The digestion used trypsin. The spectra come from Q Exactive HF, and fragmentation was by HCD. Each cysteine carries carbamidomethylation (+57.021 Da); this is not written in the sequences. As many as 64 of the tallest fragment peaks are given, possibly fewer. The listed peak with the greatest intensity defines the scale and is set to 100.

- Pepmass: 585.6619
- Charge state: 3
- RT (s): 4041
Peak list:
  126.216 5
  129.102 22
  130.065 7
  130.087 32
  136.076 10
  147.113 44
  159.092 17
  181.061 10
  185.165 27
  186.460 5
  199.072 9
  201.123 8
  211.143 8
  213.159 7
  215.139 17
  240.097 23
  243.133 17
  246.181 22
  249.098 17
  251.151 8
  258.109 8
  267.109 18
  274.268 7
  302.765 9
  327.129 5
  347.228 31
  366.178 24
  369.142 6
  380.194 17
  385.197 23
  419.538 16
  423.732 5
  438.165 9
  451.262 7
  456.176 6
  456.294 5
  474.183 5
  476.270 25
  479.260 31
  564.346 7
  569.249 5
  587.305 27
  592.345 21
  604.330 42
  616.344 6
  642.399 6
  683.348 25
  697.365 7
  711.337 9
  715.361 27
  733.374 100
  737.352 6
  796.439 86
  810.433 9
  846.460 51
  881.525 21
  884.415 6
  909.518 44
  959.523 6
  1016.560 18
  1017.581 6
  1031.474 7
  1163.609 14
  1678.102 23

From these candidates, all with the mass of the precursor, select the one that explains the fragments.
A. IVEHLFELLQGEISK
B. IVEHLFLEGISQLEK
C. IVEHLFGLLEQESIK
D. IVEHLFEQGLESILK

Selected: C, IVEHLFGLLEQESIK. Matched fragment ions of the b and y series: 8 for A, 7 for B, 13 for C and 6 for D.

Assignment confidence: very high, 99%
Peak assignments: y1-H2O 129.102 | y1-NH3 130.087 | y1 147.113 | a2 185.165 | int SI 201.123 | b2 213.159 | int LE-CO 215.139 | int EQ-H2O 240.097 | int LE 243.133 | int EH-H2O 249.098 | int HL 251.151 | int EQ 258.109 | int EH 267.109 | y3 347.228 | int VEH 366.178 | int EHL 380.194 | y7++ 423.732 | int EQES 474.183 | y4 476.270 | b4 479.260 | a5 564.346 | y5-NH3 587.305 | b5 592.345 | y5 604.330 | y6-H2O 715.361 | y6 733.374 | b7 796.439 | y7 846.460 | a8 881.525 | b8 909.518 | y9 1016.560